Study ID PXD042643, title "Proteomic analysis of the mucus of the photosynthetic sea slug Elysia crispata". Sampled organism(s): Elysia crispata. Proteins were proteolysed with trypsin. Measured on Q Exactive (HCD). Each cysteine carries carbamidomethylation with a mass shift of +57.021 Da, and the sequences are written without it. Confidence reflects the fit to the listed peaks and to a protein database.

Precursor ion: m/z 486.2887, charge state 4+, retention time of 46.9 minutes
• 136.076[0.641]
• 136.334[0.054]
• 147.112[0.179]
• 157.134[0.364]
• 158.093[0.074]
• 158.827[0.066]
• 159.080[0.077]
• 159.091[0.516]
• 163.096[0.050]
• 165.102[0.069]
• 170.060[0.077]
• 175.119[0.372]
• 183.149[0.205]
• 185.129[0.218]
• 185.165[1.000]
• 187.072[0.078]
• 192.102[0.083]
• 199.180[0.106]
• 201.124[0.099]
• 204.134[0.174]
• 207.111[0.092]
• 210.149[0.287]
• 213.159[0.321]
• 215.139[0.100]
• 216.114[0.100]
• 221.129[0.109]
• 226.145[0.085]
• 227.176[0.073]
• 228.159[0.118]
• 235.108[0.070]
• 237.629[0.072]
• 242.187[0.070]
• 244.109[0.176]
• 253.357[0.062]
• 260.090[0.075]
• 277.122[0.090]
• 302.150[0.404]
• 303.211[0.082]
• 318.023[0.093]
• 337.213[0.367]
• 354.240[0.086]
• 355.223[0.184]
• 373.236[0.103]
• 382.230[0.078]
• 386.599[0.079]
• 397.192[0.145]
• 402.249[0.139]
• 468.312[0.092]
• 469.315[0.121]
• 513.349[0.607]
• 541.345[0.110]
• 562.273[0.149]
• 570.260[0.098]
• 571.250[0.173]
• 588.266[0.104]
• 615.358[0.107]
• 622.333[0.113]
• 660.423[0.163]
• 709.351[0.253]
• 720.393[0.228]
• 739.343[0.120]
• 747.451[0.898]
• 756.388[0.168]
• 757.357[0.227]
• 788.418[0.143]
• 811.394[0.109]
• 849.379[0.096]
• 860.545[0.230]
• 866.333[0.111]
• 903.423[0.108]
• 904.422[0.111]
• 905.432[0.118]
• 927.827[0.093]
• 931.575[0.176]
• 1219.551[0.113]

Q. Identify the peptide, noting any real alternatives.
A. VIKPCNSVIAISFPIKR - very strong

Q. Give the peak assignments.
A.
158.09	y1-NH3
175.12	y1
185.17	a2
213.16	b2
303.21	y2
513.35	y4
660.42	y5
747.45	y6
860.55	y7
931.58	y8

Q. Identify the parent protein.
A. Glutamate dehydrogenase (RRG08_064571, A0AAE1ECK6), residues 83 to 99.

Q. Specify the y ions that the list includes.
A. y1, y2, y4, y5, y6, y7 and y8.